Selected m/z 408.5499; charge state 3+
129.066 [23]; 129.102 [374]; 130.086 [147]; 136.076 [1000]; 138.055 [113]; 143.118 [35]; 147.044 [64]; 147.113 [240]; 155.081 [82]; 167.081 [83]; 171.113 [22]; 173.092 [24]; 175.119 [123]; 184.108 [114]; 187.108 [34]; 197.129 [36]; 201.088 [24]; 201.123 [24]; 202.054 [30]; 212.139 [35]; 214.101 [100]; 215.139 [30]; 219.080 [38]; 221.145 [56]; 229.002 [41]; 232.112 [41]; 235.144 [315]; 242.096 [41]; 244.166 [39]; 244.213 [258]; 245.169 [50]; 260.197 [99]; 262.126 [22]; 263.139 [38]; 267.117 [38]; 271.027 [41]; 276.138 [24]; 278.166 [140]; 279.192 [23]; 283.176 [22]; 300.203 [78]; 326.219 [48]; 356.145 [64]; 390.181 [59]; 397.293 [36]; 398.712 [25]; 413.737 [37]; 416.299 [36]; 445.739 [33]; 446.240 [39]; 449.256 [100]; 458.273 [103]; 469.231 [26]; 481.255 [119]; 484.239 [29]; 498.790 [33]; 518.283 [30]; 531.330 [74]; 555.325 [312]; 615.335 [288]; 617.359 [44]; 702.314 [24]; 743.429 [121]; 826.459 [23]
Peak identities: 129.102: y1-18, 130.086: y1-17, 136.076: immonium Y, 143.118: internal VA-28, 147.113: y1, 171.113: internal VA, 219.080: internal AM[Oxidation], 235.144: a2, 260.197: y2, 263.139: b2, 276.138: internal M[Oxidation]K, 356.145: internal PEE, 413.737: y7-64^2+, 445.739: y7^2+, 446.240: internal VAM[Oxidation]K, 449.256: y8-64^2+, 469.231: internal PEEI, 481.255: y8^2+, 484.239: internal KPEE, 518.283: y4, 615.335: y5, 743.429: y6
Match: YVAM[Oxidation]KPEEIK (confidence 0.99)
Chemical formula: C55H90N12O17S | Calculated monoisotopic mass: 1222.6268 Da | Matched intensity: 55% | Bond coverage: 7 of 9 | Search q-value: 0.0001 | Source protein: phenylalanine--tRNA ligase (EHI_002130, C4M828) | Position in protein: 154-163 | Measured neutral mass: 1222.628 Da

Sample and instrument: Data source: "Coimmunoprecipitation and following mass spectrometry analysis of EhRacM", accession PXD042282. Sample source (organism): Entamoeba histolytica HM-1:IMSS. DSP crosslinking, anti-HA agarose immunoprecipitation, HA-peptide elution; SP3 cleanup, reduction/alkylation, on-bead trypsin digestion; nanoLC C18 reverse-phase, Orbitrap Fusion Lumos DDA with HCD; Mascot/Scaffold search. Experimental condition: strain: HM-1:IMSS; material: trophozoites; genotype: empty vector (pEhEx-HA mock); treatment: DSP crosslinking; medium: BIS medium; extract: anti-HA co-immunoprecipitation eluate. Digest: trypsin. Instrument | Orbitrap Fusion Lumos.